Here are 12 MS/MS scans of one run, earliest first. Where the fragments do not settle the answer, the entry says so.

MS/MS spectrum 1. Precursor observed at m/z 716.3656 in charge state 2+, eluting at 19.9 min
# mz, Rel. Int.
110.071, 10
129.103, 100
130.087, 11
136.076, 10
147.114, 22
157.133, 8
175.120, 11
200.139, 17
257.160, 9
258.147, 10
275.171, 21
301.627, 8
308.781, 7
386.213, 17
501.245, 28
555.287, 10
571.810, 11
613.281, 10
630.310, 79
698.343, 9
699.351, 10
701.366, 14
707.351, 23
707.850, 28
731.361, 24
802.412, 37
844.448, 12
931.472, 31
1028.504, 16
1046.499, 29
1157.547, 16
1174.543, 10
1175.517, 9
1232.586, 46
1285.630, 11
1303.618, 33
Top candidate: no confident match

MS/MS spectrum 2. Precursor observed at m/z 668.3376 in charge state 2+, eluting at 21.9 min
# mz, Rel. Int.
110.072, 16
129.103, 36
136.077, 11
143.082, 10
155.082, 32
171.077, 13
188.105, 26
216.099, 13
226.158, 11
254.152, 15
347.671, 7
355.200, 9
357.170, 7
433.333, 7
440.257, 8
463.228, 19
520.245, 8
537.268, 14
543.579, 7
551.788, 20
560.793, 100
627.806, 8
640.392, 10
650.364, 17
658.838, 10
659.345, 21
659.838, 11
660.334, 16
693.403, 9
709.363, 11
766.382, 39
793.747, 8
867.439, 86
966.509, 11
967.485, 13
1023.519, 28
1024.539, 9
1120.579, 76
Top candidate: NTPGVTGFVGSGSR - very high
Assignments: 155.082 -> int(PG); 188.105 -> a2; 216.099 -> b2; 254.152 -> int(PGV); 355.200 -> int(TPGV); 463.228 -> y5; 551.788 -> y12-H2O++; 560.793 -> y12++; 709.363 -> y7; 766.382 -> y8; 867.439 -> y9; 966.509 -> y10; 1023.519 -> y11; 1120.579 -> y12

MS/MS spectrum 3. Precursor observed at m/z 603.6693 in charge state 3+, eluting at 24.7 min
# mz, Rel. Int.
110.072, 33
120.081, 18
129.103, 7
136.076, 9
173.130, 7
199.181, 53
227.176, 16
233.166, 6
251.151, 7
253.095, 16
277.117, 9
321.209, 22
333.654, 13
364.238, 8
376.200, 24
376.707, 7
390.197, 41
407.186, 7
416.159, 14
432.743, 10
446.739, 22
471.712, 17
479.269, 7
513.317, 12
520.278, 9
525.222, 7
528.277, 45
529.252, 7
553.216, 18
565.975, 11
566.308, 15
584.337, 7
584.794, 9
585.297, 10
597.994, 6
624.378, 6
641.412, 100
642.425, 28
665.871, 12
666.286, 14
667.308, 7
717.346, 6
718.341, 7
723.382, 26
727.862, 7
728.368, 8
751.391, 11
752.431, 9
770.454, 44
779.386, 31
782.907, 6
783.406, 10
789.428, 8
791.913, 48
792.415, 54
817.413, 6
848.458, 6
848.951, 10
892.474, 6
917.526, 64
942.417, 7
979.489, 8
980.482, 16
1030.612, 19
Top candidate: LLHDFH[Oxidation]LFEPIRQK - low
Assignments: 110.072 -> immonium H; 120.081 -> immonium F; 129.103 -> y1-H2O; 199.181 -> a2; 227.176 -> b2; 251.151 -> int(LH); 253.095 -> int(HD); 321.209 -> y5++; 364.238 -> b3; 390.197 -> b6++; 416.159 -> int(DFH[Oxidation]); 446.739 -> b7++; 479.269 -> b4; 520.278 -> b8++; 528.277 -> y12+++; 553.216 -> int(HDFH[Oxidation]); 565.975 -> y13+++; 566.308 -> y13+++ isotope; 584.794 -> b9++; 585.297 -> b9++ isotope; 597.994 -> parent-NH3+++; 624.378 -> y5-NH3; 641.412 -> y5; 665.871 -> y10++; 723.382 -> y11++; 751.391 -> a6; 770.454 -> y6; 779.386 -> b6; 782.907 -> y12-H2O++; 783.406 -> y12-NH3++; 791.913 -> y12++; 792.415 -> y12++ isotope; 848.458 -> y13++; 892.474 -> b7; 917.526 -> y7; 1030.612 -> y8

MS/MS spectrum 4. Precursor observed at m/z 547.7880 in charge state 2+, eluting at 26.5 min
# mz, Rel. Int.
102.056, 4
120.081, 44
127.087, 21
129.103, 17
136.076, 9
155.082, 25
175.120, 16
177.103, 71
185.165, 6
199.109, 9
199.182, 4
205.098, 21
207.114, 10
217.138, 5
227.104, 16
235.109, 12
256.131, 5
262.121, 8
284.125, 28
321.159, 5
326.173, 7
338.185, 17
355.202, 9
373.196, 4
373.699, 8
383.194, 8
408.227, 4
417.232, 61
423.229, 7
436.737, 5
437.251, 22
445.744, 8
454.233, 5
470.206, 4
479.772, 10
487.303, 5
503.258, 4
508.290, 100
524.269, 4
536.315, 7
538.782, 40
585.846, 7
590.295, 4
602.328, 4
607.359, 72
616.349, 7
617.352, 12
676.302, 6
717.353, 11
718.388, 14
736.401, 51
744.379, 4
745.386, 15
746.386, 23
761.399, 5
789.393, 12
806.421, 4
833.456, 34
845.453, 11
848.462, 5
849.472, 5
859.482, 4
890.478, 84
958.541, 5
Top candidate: GFGPEVAVYR - very high
Assignments: 102.056 -> immonium E; 120.081 -> immonium F; 127.087 -> int(GP-CO); 136.076 -> immonium Y; 155.082 -> int(GP); 175.120 -> y1; 177.103 -> a2; 199.109 -> int(PE-CO); 205.098 -> b2; 227.104 -> int(PE); 262.121 -> b3; 284.125 -> int(GPE); 321.159 -> y2-NH3; 326.173 -> int(PEV); 338.185 -> y2; 383.194 -> int(GPEV); 408.227 -> y7-H2O++; 417.232 -> y7++; 436.737 -> y8-H2O++; 437.251 -> y3; 445.744 -> y8++; 470.206 -> b5-H2O; 508.290 -> y4; 538.782 -> parent-H2O++; 607.359 -> y5; 718.388 -> y6-H2O; 736.401 -> y6; 833.456 -> y7; 890.478 -> y8

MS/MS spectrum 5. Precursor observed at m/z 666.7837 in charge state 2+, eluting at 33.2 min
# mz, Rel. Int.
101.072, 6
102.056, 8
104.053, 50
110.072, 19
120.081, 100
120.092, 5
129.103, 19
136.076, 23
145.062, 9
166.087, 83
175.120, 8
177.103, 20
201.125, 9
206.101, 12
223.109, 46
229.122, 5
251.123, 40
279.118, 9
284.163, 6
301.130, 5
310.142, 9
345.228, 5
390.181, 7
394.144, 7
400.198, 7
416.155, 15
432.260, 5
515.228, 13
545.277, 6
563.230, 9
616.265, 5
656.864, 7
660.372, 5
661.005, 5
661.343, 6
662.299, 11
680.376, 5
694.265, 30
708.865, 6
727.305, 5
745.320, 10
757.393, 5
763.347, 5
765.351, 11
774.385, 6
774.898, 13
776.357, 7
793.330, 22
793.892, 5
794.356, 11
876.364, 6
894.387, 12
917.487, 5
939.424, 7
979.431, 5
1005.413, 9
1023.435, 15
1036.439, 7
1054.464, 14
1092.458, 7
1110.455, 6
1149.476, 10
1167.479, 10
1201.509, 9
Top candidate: MFDYHVTESGF - very high
Assignments: 102.056 -> immonium E; 104.053 -> immonium M; 110.072 -> immonium H; 120.081 -> immonium F; 136.076 -> immonium Y; 145.062 -> int(SG); 166.087 -> y1; 201.125 -> int(VT); 223.109 -> y2; 251.123 -> a2; 279.118 -> b2; 301.130 -> int(YH); 310.142 -> y3; 394.144 -> b3; 400.198 -> int(YHV); 416.155 -> int(DYH); 515.228 -> int(DYHV); 563.230 -> int(FDYH); 694.265 -> b5; 776.357 -> y7; 793.330 -> b6; 876.364 -> b7-H2O; 894.387 -> b7; 939.424 -> y8; 1005.413 -> b8-H2O; 1023.435 -> b8; 1036.439 -> y9-H2O; 1054.464 -> y9; 1092.458 -> b9-H2O; 1110.455 -> b9; 1149.476 -> b10-H2O; 1167.479 -> b10; 1201.509 -> y10

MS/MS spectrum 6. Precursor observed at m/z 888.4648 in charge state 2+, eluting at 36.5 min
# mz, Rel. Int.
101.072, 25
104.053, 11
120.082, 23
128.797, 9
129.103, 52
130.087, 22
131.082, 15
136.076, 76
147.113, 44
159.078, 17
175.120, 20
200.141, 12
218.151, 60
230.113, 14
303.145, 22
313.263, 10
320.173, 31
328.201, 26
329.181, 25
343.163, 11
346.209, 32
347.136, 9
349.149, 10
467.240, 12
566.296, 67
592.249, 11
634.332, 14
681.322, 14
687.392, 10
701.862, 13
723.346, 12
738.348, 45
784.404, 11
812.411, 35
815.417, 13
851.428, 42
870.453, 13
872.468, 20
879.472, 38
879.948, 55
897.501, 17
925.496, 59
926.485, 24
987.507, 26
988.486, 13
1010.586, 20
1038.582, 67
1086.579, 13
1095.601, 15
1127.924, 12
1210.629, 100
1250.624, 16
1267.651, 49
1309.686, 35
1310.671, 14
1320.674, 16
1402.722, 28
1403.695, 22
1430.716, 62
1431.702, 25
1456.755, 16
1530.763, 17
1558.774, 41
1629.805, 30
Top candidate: unidentified

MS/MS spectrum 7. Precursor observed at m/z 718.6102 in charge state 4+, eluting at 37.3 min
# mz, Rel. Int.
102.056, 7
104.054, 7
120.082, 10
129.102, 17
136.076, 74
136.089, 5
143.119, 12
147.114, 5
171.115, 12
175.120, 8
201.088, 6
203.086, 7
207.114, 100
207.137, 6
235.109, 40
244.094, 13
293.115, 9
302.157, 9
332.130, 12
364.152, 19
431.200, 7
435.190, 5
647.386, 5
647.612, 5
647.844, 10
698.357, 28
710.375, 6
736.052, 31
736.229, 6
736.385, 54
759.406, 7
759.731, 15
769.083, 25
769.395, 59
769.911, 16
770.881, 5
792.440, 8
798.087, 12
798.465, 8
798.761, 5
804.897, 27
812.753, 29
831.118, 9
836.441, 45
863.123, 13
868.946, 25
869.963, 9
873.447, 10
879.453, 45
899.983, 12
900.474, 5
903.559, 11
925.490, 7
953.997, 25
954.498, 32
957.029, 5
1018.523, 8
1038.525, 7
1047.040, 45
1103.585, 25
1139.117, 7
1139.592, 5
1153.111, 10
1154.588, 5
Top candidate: AYEAMVLGEGLKAPSAM[Oxidation]QALEEAYRR as its M+1 isotope - high
Assignments: 102.056 -> immonium E; 104.054 -> immonium M; 136.076 -> immonium Y; 143.119 -> int(LG-CO); 171.115 -> int(LG); 175.120 -> y1; 201.088 -> int(EA); 203.086 -> int(AM); 207.114 -> a2; 235.109 -> b2; 244.094 -> int(GEG); 293.115 -> int(YE); 302.157 -> int(AMV); 332.130 -> int(EAM); 364.152 -> b3; 431.200 -> int(EAMV); 435.190 -> b4; 698.357 -> y19+++; 736.052 -> y20+++; 736.385 -> y20+++ isotope; 769.083 -> y21+++; 804.897 -> y14++; 812.753 -> y22+++; 836.441 -> y23+++; 868.946 -> y15++; 879.453 -> y24+++; 925.490 -> y16++; 953.997 -> y17++; 954.498 -> y17++ isotope; 1018.523 -> y18++; 1038.525 -> y19-NH3++; 1047.040 -> y19++; 1103.585 -> y20++; 1153.111 -> y21++

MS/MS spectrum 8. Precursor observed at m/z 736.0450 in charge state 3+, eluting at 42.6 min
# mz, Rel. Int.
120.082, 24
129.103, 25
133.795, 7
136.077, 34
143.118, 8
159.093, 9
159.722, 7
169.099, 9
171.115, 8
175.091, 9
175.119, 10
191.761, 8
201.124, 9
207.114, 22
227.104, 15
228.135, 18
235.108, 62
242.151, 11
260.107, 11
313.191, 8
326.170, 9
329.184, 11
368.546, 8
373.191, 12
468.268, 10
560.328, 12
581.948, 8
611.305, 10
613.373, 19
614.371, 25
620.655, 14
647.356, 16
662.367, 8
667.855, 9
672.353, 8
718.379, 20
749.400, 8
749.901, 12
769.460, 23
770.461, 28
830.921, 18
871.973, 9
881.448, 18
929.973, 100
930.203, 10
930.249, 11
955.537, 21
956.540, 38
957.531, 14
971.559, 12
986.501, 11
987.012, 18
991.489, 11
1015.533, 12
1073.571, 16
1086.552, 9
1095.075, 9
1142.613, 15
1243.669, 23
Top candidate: no reliable match

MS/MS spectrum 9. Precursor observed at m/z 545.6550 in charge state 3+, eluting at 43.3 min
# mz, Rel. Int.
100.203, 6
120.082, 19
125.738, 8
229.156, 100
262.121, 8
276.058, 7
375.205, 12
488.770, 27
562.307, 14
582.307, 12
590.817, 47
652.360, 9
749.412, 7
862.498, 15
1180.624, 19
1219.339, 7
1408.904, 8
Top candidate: IHRDNLINFGILPI - moderate; IHRDNLINFGILPL - very low
Assignments (best match): 120.082 -> immonium F; 229.156 -> y2; 262.121 -> int(NF); 375.205 -> b6++; 488.770 -> b8++; 562.307 -> b9++; 582.307 -> b10-NH3++; 590.817 -> b10++; 749.412 -> b6; 862.498 -> b7; 1180.624 -> b10

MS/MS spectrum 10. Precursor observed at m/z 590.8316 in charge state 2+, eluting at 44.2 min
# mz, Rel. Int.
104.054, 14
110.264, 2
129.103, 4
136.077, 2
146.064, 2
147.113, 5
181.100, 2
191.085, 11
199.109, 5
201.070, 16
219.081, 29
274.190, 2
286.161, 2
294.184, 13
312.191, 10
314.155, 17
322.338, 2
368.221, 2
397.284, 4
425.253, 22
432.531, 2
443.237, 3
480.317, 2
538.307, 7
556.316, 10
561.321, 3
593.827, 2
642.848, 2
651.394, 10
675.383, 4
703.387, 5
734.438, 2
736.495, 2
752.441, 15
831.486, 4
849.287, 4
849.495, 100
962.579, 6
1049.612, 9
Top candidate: MSIPTLIMFK - very high
Assignments: 104.054 -> immonium M; 129.103 -> y1-H2O; 147.113 -> y1; 181.100 -> int(PT-H2O); 191.085 -> a2; 199.109 -> int(PT); 201.070 -> b2-H2O; 219.081 -> b2; 294.184 -> y2; 312.191 -> int(IPT); 314.155 -> b3-H2O; 425.253 -> y7++; 538.307 -> y4; 556.316 -> int(PTLIM); 651.394 -> y5; 703.387 -> int(PTLIMF); 734.438 -> y6-H2O; 752.441 -> y6; 831.486 -> y7-H2O; 849.495 -> y7; 962.579 -> y8; 1049.612 -> y9

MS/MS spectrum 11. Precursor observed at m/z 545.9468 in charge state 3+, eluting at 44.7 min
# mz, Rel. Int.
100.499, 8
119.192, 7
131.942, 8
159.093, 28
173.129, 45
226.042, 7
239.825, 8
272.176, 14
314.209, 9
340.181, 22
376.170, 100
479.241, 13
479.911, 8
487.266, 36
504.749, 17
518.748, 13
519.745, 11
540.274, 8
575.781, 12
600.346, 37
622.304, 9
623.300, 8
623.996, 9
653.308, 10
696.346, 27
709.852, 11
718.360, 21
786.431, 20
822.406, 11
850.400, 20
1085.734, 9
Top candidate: SLLQGVDVWLNTPR with a calcium ion in place of two protons (+37.947 Da) (unlocalised) - high
Assignments: 159.093 -> immonium W; 173.129 -> a2; 272.176 -> y2; 314.209 -> b3; 479.241 -> y12+++; 487.266 -> y4; 519.745 -> y8++; 540.274 -> parent-NH3+++; 600.346 -> y5; 653.308 -> y11-NH3++; 709.852 -> y12-NH3++; 718.360 -> y12++; 786.431 -> y6; 822.406 -> a8; 850.400 -> b8

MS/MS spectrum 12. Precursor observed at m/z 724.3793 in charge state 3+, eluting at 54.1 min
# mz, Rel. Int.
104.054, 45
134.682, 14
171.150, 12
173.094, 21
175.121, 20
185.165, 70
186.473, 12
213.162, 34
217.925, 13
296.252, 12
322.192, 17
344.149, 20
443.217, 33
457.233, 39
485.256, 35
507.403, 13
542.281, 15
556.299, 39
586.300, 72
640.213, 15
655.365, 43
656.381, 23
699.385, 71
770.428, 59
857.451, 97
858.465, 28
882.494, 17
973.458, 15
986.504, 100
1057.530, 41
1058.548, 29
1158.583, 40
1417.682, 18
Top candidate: unknown

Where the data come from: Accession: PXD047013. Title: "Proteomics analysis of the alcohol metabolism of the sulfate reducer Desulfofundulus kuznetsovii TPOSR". The biological source of the sample is Desulfofundulus sp. TPOSR. Conditions of this sample: strain: TPOSR (DSM 110707); genome: GCF_011393055.1; material: cells; treatment: lactate (20 mM) as electron donor; time: mid-exponential phase. The sample was digested using trypsin. Instrument used: Orbitrap Exploris 480. Fragmentation used: HCD.